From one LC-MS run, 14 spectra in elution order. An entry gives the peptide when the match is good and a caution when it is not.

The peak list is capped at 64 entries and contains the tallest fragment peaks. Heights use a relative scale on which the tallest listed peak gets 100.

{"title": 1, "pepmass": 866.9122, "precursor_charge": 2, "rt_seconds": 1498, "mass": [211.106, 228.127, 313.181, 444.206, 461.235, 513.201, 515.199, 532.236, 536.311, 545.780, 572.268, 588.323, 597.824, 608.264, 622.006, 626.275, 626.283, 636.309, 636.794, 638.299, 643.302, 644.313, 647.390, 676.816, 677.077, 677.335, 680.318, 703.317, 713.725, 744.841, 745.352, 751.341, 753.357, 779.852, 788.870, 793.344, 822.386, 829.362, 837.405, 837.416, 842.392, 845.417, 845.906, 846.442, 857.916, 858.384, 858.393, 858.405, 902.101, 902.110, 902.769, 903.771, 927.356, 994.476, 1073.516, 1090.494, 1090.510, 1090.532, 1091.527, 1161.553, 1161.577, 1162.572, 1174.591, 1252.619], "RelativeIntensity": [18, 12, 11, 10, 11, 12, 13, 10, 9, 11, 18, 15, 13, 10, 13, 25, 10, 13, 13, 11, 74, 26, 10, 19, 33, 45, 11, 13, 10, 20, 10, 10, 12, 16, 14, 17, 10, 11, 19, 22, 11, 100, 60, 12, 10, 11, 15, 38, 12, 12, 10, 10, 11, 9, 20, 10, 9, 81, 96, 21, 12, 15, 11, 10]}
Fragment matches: 636.309 [y5] | 751.341 [y6 +D] | 822.386 [y7 +A] | 1090.532 [y9 +PK[Carbamyl]] | 1161.553 [y10 +A] | 753.357 [y13^2 +ESQ] | 444.206 [b4] | 572.268 [b5 +Q] | 643.302 [b6 +A] | 1073.516 [y9-NH3] | 636.794 [y11-NH3^2] | 680.318 [y12-NH3^2] | 744.841 [y13-NH3^2] | 211.106 [b2-NH3] | 626.275 [b6-NH3] | 857.916 [p-H2O^2] | 858.405 [p-NH3^2] | 1091.527 [y9+i]
Putative peptide: LNESQAPK[Carbamyl]ADNNFNK
Match confidence: 90%
Not ruled out: none found
Elemental formula: C72H113N23O27 | Observed mass: 1731.810 Da

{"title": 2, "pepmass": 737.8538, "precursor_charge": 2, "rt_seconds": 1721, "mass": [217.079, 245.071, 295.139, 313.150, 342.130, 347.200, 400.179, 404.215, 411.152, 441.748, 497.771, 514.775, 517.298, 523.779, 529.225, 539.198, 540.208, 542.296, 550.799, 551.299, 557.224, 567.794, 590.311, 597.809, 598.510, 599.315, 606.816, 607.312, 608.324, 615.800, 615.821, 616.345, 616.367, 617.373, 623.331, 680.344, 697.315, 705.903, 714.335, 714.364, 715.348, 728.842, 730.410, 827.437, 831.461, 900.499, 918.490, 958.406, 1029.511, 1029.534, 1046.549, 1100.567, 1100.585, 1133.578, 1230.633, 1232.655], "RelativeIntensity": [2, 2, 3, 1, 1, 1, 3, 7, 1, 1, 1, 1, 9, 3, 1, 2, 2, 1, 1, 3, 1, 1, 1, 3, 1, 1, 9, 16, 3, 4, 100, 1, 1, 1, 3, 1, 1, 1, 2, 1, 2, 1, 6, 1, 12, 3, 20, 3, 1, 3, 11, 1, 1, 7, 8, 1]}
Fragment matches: nothing assigned
Putative peptide: none found
Observed mass: 1473.693 Da

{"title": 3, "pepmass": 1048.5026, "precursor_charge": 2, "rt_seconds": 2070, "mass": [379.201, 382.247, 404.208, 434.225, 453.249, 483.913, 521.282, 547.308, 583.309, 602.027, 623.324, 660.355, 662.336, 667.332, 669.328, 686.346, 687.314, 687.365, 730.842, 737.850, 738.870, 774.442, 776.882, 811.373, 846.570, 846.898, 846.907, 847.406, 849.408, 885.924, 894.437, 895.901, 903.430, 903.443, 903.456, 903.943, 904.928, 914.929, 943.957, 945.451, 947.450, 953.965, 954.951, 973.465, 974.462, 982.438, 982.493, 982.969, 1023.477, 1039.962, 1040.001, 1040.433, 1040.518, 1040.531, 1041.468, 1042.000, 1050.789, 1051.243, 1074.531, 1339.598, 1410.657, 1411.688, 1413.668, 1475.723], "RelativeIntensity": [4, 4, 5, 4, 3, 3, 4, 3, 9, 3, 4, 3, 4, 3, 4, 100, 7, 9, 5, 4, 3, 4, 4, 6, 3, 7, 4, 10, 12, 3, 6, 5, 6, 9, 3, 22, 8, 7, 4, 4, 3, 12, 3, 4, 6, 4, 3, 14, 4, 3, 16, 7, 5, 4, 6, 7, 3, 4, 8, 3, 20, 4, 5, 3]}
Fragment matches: 811.373 [y7] | 982.438 [y9 +GN] | 849.408 [b6] | 982.969 [y16-H2O^2] | 1040.001 [p-NH3^2]
Putative peptide: IKEWYEKHGNSHQ[Deamidated]GEPR
Match confidence: 40%
Not ruled out: other 60%
Observed mass: 2094.991 Da

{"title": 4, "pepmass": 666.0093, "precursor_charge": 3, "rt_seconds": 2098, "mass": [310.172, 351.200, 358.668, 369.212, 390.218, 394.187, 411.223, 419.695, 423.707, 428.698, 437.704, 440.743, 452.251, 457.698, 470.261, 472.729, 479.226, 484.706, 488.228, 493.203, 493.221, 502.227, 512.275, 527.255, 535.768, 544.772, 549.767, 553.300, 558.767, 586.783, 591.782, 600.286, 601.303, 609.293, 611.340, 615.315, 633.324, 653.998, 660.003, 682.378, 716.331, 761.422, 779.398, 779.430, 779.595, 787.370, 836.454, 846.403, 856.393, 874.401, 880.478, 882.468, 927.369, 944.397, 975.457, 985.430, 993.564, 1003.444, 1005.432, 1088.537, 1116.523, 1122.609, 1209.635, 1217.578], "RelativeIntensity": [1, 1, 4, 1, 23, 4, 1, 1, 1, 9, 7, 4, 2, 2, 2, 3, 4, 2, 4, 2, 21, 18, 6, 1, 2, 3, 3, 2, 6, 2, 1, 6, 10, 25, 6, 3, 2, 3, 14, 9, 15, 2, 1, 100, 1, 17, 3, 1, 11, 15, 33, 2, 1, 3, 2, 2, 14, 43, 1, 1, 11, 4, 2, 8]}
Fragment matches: nothing assigned
Putative peptide: unidentified
Observed mass: 1995.006 Da

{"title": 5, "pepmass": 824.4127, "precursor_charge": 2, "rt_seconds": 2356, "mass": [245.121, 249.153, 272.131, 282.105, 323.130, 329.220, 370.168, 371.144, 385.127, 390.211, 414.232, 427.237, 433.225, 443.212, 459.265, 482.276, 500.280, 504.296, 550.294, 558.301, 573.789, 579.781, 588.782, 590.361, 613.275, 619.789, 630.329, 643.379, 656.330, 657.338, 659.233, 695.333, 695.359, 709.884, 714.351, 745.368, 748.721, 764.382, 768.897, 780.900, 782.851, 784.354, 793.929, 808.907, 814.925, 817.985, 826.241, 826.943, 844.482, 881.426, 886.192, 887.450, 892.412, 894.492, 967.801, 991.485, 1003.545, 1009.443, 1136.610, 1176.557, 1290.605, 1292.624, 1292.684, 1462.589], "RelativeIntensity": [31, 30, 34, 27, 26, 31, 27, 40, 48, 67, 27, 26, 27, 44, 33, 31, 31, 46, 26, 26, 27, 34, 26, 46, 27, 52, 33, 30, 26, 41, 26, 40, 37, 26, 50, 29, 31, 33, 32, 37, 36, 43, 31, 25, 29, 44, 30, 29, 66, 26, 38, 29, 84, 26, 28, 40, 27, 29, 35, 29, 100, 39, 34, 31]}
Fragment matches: 892.412 [y7] | 991.485 [y8 +V] | 1176.557 [y11 +GGA] | 588.782 [y11^2] | 1290.605 [y13 +GG] | 695.333 [y14^2 +V] | 414.232 [b5] | 656.330 [b9] | 579.781 [y11-H2O^2] | 657.338 [b9+i]
Putative peptide: SAVVGGGGAVEMELSQR at M+1
Match confidence: 90%
Not ruled out: none found
Elemental formula: C67H115N21O25S | Observed mass: 1646.811 Da (M+1 peak)

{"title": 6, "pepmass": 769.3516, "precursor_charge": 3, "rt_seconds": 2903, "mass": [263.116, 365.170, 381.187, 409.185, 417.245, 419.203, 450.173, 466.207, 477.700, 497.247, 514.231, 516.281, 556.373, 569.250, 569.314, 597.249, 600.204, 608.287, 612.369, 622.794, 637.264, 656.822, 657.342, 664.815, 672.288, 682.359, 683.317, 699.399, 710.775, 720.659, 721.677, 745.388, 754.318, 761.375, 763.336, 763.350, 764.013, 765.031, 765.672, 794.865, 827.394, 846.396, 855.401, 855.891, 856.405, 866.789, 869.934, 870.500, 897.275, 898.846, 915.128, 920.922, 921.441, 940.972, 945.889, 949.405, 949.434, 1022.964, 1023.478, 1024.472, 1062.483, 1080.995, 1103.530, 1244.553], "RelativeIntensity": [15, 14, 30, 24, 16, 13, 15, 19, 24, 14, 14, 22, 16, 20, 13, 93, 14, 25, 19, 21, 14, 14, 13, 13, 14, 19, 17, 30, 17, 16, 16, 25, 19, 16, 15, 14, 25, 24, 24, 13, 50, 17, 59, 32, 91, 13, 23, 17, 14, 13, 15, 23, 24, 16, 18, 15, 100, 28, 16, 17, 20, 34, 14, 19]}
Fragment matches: 612.369 [y6] | 699.399 [y7 +S] | 569.314 [y11^2] | 682.359 [y13^2 +PE] | 855.401 [y17^2] | 920.922 [y18^2 +M] | 949.434 [y19^2 +G] | 1022.964 [y20^2 +F] | 409.185 [b4] | 466.207 [b5 +G] | 597.249 [b6 +M] | 945.889 [b19^2] | 846.396 [y17-H2O^2] | 569.250 [a6] | 763.350 [p-H2O^3]
Putative peptide: FGGFGMGGCEPEHMGLSPVPATK
Match confidence: 90%
Not ruled out: none found
Elemental formula: C101H152N26O30S3 | Observed mass: 2305.033 Da

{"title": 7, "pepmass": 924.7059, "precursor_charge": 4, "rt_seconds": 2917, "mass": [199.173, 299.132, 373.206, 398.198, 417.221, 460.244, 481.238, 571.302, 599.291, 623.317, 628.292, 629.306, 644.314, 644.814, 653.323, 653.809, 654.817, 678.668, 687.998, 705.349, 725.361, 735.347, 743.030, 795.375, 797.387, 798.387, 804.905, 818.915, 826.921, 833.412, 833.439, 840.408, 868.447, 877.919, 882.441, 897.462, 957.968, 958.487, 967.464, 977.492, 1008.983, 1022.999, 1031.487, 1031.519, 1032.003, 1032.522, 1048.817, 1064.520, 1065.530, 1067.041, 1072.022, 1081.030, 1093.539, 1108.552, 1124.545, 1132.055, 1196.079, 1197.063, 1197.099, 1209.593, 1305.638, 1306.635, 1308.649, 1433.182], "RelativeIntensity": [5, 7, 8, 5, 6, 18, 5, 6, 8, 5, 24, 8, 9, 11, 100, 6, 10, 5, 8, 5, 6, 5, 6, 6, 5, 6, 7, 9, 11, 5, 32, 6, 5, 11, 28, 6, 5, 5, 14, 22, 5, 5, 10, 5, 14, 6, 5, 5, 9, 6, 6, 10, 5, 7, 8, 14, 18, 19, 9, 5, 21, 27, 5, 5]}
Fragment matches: 460.244 [y4] | 705.349 [y6 +NM] | 1032.522 [y9 +VVE] | 1008.983 [y17^2] | 1065.530 [y18^2 +I] | 1308.649 [b11]
Putative peptide: YYNVNTPIEITEAGIHYIDLEVDVVENMVGER at M+1
Match confidence: 50%
Not ruled out: other 50%
Observed mass: 3694.794 Da (M+1 peak)

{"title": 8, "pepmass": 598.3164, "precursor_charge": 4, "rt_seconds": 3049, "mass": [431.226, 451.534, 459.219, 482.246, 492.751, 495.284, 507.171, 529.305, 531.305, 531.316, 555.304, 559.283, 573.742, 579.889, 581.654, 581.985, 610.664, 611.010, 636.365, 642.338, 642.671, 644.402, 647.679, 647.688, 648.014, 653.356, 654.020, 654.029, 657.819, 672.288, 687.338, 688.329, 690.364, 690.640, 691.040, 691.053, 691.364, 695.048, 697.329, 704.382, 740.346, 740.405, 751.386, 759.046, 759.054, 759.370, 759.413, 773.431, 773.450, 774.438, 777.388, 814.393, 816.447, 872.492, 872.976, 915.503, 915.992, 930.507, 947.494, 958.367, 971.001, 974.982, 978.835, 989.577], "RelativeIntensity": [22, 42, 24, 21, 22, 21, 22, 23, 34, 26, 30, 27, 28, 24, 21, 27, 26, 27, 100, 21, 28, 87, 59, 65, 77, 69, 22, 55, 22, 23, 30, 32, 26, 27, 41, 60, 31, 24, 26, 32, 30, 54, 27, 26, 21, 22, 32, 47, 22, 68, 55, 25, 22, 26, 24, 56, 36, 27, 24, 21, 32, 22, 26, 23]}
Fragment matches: 531.316 [y5] | 644.402 [y6 +I] | 773.450 [y7 +E] | 636.365 [y12^2] | 751.386 [y14^2 +DD] | 581.654 [y16^3 +LK] | 915.503 [y17^2 +S] | 610.664 [y17^3] | 653.356 [y18^3 +Q] | 691.053 [y19^3 +I] | 555.304 [y20^4 +F] | 971.001 [y18-NH3^2] | 581.985 [y16^3+i]
Putative peptide: N[Deamidated]GFIQSLKDDPSVSKEILAEAK
Match confidence: 55%
Not ruled out: NGFIQ[Deamidated]SLKDDPSVSKEILAEAK 10%; NGFIQSLKDDPSVSKEILAEAK at M+1 10%; other 25%
Observed mass: 2389.236 Da

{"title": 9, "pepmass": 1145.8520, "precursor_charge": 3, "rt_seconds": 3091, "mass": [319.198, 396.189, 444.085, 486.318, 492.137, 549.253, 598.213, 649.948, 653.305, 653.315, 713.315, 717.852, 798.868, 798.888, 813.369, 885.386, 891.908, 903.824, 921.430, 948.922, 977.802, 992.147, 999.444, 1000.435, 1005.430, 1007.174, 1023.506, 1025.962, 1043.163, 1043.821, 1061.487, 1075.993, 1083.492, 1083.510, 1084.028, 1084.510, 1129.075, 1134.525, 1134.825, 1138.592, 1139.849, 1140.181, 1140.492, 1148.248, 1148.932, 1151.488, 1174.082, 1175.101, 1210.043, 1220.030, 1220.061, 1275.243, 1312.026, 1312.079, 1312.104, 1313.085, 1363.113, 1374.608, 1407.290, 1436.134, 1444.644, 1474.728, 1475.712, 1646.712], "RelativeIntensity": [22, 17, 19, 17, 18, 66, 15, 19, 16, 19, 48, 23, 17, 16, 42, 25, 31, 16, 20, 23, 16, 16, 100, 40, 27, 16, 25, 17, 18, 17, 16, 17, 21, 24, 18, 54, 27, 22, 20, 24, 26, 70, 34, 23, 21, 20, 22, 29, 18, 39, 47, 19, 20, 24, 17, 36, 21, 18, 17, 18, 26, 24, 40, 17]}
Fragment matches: 319.198 [y3 +ATK] | 549.253 [y5 +DD] | 813.369 [y7 +TY] | 999.444 [y8 +W] | 885.386 [y16^2] | 1083.510 [b20^2] | 1312.104 [b24^2] | 1139.849 [p-H2O^3] | 1140.181 [p-NH3^3]
Putative peptide: AVDAETAEK[Carbamyl]AFKQYANDNGVDGVWTYDDATK
Match confidence: 25%
Not ruled out: AVDAETAEKAFK[Carbamyl]QYANDNGVDGVWTYDDATK 15%; other 60%
Same sequence; the site is what is uncertain.
Observed mass: 3434.534 Da

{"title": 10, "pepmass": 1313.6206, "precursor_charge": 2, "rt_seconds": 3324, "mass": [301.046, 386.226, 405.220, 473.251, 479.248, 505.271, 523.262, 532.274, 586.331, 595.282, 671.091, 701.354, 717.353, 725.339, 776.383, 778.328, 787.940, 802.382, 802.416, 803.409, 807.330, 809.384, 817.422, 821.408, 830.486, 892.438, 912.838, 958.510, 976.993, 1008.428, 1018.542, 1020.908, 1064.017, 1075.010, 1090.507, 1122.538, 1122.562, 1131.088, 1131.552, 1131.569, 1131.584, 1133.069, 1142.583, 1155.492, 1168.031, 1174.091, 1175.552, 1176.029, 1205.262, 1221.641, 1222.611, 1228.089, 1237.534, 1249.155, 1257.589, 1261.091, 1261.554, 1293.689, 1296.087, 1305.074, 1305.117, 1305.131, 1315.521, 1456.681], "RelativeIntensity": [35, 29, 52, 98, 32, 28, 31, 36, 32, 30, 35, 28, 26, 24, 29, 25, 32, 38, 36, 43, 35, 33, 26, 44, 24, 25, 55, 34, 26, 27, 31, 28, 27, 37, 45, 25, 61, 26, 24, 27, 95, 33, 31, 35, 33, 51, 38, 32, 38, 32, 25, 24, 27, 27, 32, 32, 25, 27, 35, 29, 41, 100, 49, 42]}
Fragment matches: 473.251 [y4] | 586.331 [y5 +I] | 701.354 [y6 +D] | 802.416 [y7 +T] | 958.510 [y9 +GV] | 1222.611 [y11 +TY] | 1456.681 [y13 +FS] | 1175.552 [y22^2] | 479.248 [b4] | 821.408 [b8] | 892.438 [b9 +A] | 803.409 [b8-H2O] | 1305.117 [p-NH3^2]
Putative peptide: IYTTN[Deamidated]GAVADYFSTYGVTDISNPR
Match confidence: 80%
Not ruled out: other 20%
Observed mass: 2625.227 Da

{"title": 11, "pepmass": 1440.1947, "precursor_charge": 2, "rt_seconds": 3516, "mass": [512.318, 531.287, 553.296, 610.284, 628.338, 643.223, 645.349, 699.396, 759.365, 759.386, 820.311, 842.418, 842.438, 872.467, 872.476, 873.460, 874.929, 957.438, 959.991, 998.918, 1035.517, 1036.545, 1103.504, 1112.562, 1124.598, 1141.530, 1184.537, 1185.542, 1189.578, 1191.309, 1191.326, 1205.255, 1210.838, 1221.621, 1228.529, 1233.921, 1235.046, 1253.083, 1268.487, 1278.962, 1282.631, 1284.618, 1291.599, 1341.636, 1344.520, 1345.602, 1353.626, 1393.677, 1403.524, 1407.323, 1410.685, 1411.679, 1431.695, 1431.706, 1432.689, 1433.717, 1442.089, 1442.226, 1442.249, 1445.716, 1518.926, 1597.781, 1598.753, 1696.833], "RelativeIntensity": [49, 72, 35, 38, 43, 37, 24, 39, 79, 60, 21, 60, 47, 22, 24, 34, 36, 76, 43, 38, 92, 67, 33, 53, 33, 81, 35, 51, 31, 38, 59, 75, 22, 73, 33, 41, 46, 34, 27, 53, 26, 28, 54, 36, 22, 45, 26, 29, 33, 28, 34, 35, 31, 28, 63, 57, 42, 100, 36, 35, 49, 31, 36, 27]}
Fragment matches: 531.287 [y4] | 759.365 [y6 +NN] | 872.467 [y7 +I] | 1035.517 [y8 +Y] | 1221.621 [y9 +W] | 1597.781 [y12 +QFT] | 1696.833 [y13 +V] | 1184.537 [y19^2] | 1291.599 [y21^2 +DV] | 512.318 [b5] | 842.418 [b8 +SQD] | 957.438 [b9 +D] | 1282.631 [b12 +PEV] | 1410.685 [b13 +Q] | 1431.695 [p-NH3^2] | 1411.679 [b13+i]
Putative peptide: VVVDVSQDDPEVQFTWYINNEQVR
Match confidence: 99%
Not ruled out: none found
Elemental formula: C128H191N33O43 | Observed mass: 2878.375 Da

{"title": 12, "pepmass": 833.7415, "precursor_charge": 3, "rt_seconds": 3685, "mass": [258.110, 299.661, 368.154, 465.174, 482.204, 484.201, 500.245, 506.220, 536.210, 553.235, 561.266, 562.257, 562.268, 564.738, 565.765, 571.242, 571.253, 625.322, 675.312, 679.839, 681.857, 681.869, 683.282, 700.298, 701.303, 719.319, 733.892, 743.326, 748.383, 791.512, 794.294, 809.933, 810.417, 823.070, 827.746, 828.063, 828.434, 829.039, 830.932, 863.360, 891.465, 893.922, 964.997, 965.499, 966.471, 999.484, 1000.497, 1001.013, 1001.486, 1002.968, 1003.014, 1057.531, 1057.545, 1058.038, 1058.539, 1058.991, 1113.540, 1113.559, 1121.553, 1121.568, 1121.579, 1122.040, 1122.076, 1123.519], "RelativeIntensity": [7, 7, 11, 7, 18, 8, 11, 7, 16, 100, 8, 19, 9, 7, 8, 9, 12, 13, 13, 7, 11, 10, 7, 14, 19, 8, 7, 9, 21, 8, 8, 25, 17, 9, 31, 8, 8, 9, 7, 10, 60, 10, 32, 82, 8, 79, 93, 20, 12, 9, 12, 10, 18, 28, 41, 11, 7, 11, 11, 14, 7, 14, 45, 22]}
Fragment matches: 561.266 [y4] | 675.312 [y5 +N] | 999.484 [y8 +PNL] | 500.245 [y8^2] | 625.322 [y10^2 +HL] | 681.857 [y11^2 +L] | 809.933 [y13^2 +E[Methyl]I] | 891.465 [y14^2 +Y] | 964.997 [y15^2 +F] | 1000.497 [y16^2 +A] | 1057.531 [y17^2 +N] | 1121.568 [y18^2 +Q] | 258.110 [b2 +EQ] | 571.242 [b5 +QNA] | 368.154 [b3-H2O] | 482.204 [b4-H2O] | 553.235 [b5-H2O] | 700.298 [b6-H2O] | 863.360 [b7-H2O] | 827.746 [p-H2O^3] | 828.063 [p-NH3^3]
Putative peptide: EQQNAFYE[Methyl]ILHLPNLNEEQR
Match confidence: 85%
Not ruled out: other 15%
Elemental formula: C110H167N31O36 | Observed mass: 2498.203 Da

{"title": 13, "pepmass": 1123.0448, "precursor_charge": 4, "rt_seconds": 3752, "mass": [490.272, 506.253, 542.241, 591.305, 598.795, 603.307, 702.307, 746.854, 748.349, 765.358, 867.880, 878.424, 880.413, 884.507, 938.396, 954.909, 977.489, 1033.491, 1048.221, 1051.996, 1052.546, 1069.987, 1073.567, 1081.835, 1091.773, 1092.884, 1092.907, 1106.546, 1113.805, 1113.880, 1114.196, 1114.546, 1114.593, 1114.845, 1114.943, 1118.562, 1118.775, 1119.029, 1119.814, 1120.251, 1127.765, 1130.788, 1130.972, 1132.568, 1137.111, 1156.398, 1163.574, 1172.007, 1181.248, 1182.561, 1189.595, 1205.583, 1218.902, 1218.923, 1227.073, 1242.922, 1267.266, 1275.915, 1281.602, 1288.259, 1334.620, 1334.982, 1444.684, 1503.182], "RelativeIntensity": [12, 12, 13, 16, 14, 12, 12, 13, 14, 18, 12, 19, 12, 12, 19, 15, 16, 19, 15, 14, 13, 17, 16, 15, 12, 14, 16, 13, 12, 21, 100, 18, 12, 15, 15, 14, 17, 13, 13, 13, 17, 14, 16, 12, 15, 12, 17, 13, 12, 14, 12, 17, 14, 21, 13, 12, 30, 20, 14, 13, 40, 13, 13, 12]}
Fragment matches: nothing assigned
Putative peptide: no reliable match
Observed mass: 4488.150 Da

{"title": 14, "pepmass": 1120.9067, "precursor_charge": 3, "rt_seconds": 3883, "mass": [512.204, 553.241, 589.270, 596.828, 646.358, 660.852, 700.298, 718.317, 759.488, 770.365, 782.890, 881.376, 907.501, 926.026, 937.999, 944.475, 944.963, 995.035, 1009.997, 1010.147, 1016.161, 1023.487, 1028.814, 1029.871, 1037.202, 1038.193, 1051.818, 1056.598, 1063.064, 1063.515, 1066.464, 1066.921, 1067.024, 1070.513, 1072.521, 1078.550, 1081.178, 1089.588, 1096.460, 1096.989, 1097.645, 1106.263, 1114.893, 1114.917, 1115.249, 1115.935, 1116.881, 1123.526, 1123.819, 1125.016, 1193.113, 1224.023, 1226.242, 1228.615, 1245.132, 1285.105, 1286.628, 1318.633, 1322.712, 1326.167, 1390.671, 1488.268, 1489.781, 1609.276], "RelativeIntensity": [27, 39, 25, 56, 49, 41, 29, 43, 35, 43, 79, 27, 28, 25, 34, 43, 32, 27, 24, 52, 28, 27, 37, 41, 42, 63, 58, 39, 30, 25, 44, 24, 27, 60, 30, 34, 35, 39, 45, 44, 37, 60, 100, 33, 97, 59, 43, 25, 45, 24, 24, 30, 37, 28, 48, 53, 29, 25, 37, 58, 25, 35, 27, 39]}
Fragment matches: 907.501 [y8] | 660.852 [y11^2 +EQR] | 937.999 [y16^2] | 1063.064 [y18^2 +HL] | 1488.268 [y25^2] | 718.317 [b6] | 881.376 [b7 +Y] | 1123.526 [b9 +EI] | 1285.105 [b21^2] | 553.241 [b5-H2O] | 700.298 [b6-H2O] | 1114.893 [p-H2O^3]
Putative peptide: EQQNAFYEILHLPNLTEEQRN[Deamidated]GFIQSLK
Match confidence: 55%
Not ruled out: EQQNAFYEILHLPNLTEEQRNGFIQ[Deamidated]SLK 10%; other 35%
Same sequence; the site is what is uncertain.
Observed mass: 3359.698 Da

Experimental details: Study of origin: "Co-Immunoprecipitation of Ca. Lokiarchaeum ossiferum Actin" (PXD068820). The sample under study is from Candidatus Lokiarchaeum ossiferum. The study asks which proteins interact with the archaeal actin homologue (Lokiactin) in the Asgard archaeon Candidatus Lokiarchaeum ossiferum, as part of work on actin-dependent protrusion dynamics and crawling motility. Formaldehyde-crosslinked enrichment cultures were lysed, and Lokiactin complexes were immunoprecipitated with an anti-Lokiactin antibody, with IgG beads as the negative control, in replicate pull-downs. Recorded for this sample: material: formaldehyde-crosslinked cell lysate; treatment: anti-Lokiactin antibody pull-down; extract: immunoprecipitation, on-bead digest. The digesting enzyme was trypsin. Instrument for these spectra: timsTOF HT.